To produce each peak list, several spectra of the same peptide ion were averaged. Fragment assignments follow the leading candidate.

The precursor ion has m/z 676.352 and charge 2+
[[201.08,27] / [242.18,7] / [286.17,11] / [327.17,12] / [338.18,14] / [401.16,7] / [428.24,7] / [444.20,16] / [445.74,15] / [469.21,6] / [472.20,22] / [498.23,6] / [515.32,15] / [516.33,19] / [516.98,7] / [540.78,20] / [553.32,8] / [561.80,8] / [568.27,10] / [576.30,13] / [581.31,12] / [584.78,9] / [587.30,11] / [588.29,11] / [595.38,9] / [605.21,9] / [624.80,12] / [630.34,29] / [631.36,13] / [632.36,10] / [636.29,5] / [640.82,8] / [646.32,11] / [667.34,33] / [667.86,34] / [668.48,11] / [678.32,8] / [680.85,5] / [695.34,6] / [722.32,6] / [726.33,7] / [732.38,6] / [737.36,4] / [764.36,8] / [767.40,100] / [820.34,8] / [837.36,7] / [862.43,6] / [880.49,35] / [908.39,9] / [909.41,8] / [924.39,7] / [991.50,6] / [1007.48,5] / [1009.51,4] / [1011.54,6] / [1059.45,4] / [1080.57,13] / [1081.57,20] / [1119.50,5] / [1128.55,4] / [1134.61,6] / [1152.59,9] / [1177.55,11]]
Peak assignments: b2+ at 201.08, int. EAAE at 401.16, a5+ at 444.20, b5+ at 472.20, y5+ at 515.32, y10++ at 540.78, y11++ at 576.30, y6+ at 630.34, y12++ at 640.82, prec-H2O++ at 667.34, prec-H2O++ isotope at 667.86, b7+ at 722.32, y7+ at 767.40, b8+ at 837.36, y8+ at 880.49, b9+ at 908.39, y9-H2O+ at 991.50, b10+ at 1007.48, y9+ at 1009.51, y10+ at 1080.57, y11-NH3+ at 1134.61, b12+ at 1177.55
Interpretation: AEAAELHDAVVAR
Probability correct: 99%
Could also be: none close
PTMs: none
Theoretical neutral mass: 1350.6892 Da
Stretches of unproven order: V11-A12

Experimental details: organism=Zea mays. For these spectra the fragmentation method was CID.